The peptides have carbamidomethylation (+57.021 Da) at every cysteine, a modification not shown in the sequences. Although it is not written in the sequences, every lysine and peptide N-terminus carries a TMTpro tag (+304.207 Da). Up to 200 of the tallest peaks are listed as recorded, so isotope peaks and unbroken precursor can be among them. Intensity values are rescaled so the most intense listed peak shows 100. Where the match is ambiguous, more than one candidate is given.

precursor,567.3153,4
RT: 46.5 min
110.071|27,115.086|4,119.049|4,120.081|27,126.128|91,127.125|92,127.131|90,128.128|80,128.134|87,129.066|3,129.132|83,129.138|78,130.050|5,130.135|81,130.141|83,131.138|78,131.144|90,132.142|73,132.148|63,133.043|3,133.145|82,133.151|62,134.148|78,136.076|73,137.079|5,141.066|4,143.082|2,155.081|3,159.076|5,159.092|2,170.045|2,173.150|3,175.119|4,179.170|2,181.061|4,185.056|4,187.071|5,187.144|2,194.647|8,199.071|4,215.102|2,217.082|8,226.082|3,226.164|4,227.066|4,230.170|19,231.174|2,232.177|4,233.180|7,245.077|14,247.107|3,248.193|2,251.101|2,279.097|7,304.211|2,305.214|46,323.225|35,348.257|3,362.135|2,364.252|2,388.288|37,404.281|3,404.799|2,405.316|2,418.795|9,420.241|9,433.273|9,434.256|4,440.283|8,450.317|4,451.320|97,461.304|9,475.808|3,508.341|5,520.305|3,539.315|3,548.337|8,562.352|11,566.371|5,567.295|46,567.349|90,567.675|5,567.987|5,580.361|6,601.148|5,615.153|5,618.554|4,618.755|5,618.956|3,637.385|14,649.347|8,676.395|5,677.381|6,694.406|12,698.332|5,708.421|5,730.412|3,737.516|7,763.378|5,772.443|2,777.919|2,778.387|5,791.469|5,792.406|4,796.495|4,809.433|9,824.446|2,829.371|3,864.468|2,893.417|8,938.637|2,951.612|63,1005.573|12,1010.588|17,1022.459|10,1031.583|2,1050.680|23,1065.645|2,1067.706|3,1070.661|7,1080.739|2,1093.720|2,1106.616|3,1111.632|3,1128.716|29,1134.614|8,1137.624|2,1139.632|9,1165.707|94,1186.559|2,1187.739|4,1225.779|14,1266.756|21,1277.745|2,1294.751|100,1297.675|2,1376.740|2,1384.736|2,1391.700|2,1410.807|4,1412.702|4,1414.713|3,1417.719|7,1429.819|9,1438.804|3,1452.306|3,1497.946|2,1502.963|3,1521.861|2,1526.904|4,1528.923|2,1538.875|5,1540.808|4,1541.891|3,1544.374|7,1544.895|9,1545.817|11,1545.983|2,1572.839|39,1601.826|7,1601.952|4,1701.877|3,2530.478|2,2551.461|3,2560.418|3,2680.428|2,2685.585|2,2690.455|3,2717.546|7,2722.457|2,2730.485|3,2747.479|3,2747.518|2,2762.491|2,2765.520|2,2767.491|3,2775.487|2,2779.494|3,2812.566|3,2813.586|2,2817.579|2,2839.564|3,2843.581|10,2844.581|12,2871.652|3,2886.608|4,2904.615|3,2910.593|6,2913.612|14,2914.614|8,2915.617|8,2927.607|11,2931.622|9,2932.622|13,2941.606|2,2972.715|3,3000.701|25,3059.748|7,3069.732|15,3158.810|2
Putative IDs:
1) KVDVDEYDENK (99%)
Error: +0.5 ppm; Matched intensity: 66%; Bond coverage: 10 of 10; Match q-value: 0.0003; Species: Rattus norvegicus; Measured neutral mass: 2265.232 Da; Order not fixed by the main ion series: none
What each peak is:
451.320,y1 +K
226.164,y1 2+
694.406,y3 +EN
809.433,y4 +D
737.516,b1 +K
418.795,b2 2+ +V
951.612,b3 +D
1050.680,b4 +V
1165.707,b5 +D
1294.751,b6 +E
1572.839,b8 +YD
1701.877,b9 +E
548.337,y2-NH3
676.395,y3-H2O
677.381,y3-NH3
792.406,y4-NH3
777.919,b8-H2O 2+
1266.756,a6
215.102,int(VD)
217.082,int(DE-CO)
227.066,int(DE-H2O)
245.077,int(DE)
251.101,int(YD-CO)
279.097,int(YD)
136.076,imm(Y)
305.214,tag ion
126.128,reporter ion
127.125,reporter ion
127.131,reporter ion
128.128,reporter ion
128.134,reporter ion
129.132,reporter ion
129.138,reporter ion
130.135,reporter ion
130.141,reporter ion
131.138,reporter ion
131.144,reporter ion
132.142,reporter ion
132.148,reporter ion
133.145,reporter ion
133.151,reporter ion
134.148,reporter ion
137.079,imm(Y) isotope

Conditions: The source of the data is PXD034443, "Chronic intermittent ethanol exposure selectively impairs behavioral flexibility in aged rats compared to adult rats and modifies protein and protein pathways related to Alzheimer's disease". The specimen is from Rattus norvegicus. Peptides were generated by digestion with trypsin. Instrument of acquisition: Q Exactive HF.